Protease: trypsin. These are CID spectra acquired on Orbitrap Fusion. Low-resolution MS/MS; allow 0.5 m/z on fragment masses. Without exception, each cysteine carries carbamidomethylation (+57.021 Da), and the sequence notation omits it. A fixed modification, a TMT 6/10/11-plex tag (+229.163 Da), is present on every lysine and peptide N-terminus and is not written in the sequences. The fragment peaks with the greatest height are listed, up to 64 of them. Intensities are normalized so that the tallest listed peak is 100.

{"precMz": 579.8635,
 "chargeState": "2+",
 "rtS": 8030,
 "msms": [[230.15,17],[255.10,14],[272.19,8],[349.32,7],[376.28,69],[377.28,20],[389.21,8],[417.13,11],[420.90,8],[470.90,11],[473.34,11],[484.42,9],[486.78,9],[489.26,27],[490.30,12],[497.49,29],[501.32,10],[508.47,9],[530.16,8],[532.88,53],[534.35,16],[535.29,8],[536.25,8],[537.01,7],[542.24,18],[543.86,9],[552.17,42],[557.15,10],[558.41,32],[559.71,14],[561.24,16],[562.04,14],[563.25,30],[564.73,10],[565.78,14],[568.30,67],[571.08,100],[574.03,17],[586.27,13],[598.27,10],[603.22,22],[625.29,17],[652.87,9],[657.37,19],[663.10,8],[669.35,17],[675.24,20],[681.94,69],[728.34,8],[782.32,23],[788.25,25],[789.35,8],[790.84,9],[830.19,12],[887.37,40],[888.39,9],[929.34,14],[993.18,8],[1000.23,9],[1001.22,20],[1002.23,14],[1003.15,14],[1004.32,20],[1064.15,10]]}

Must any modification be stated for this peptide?
None.

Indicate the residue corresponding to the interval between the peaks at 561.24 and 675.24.
The spacing of 114.00 matches asparagine (N), whose residue mass is 114.04.

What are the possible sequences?
FLANLVPR
Probability: 99%

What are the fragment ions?
y2 (272.19); y5 (598.27); y6 (669.35); y7 (782.32); b3 (561.24); b4 (675.24); b5 (788.25); b6 (887.37); a1 (349.32); precursor-18^2 (571.08); b5+i (789.35); b6+i (888.39)

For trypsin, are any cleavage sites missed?
Missed sites: 0.

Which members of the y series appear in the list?
y2, y5, y6 and y7.

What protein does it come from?
GTP-binding protein REM 2 (REM2, Q8IYK8), residues 315 to 322.